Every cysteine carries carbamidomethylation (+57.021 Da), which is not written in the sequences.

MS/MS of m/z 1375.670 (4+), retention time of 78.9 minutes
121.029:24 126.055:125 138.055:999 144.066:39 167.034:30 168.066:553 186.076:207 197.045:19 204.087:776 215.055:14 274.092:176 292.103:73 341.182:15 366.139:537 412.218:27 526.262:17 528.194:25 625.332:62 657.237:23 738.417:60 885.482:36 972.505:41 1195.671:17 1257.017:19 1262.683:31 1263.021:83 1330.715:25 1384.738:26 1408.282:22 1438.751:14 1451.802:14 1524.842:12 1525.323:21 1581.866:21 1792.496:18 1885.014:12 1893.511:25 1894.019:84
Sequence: unidentified
Observed mass: 5498.651 Da

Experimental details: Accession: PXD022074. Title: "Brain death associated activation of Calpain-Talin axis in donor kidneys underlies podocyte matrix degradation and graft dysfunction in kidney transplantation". Source organism: Homo sapiens. Conditions of this sample: run type: fraction series; material: kidney cortex biopsy, pooled; fraction: gel slice 12. The protein sample was treated with trypsin for digestion. The mass spectrometer used for acquisition was Q Exactive HF.